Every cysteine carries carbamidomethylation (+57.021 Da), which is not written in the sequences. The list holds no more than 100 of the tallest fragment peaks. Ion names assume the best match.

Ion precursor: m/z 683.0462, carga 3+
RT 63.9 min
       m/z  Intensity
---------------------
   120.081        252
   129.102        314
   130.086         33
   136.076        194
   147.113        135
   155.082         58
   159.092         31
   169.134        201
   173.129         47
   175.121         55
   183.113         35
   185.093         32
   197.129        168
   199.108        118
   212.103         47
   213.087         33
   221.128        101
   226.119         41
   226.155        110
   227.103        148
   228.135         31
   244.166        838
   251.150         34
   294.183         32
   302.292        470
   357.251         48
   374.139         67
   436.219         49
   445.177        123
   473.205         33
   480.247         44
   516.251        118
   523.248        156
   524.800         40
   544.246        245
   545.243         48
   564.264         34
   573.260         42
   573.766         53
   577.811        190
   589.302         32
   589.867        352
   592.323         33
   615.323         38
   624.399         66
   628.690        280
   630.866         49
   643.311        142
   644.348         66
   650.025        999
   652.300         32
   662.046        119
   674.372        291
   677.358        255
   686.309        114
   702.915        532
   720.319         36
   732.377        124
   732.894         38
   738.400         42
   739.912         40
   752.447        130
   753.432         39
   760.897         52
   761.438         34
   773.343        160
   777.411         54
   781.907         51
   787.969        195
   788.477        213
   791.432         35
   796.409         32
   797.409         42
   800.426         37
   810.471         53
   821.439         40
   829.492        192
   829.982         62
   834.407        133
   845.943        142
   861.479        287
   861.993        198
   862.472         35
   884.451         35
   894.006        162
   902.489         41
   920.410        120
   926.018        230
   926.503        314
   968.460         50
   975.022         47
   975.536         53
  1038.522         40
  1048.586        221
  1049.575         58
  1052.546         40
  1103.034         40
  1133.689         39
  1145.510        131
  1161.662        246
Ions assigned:
147.11 → y1 +K
244.17 → y2 +P
357.25 → y3 +L
810.47 → y7
589.87 → y10^2 +VRL
702.92 → y12^2 +PE
752.45 → y13^2 +V
787.97 → y14^2 +A
861.48 → y15^2 +M[+15.9949]
926.02 → y16^2 +E
650.03 → y17^3 +P
197.13 → b2 +VP
473.21 → b4 +EM[+15.9949]
544.25 → b5 +A
643.31 → b6 +V
732.38 → b13^2
781.91 → b14^2 +V
845.94 → b15^2 +Q
902.49 → b16^2 +L
129.10 → y1-H2O
130.09 → y1-NH3
226.16 → y2-H2O
894.01 → y16-CH4SO^2
480.25 → b5-CH4SO
169.13 → a2
516.25 → a5
374.14 → internal-PEM[+15.9949]
445.18 → internal-PEM[+15.9949]A
788.48 → y14^2 isotope
Ranking:
1) VPEM[+15.9949]AVPEVRLPEVQLPK (99%)
PTMs: oxidation on M4 | Precursor mass error: -0.8 ppm | Share of listed intensity explained: 49% | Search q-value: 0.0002 | Source protein: Periaxin (PRX, Q9BXM0) | Protein positions: 533-550 | Organism: Homo sapiens | Observed mass: 2046.117 Da | Stretches of unproven order: P7-E8, V9-L11, P12-E13

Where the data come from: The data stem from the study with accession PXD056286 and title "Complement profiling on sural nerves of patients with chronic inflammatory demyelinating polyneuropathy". Sample source (organism): Homo sapiens. Experimental condition: material: sural nerve. Enzyme used for proteolysis: trypsin. Peptides were fragmented with HCD and the spectra were recorded on Q Exactive HF.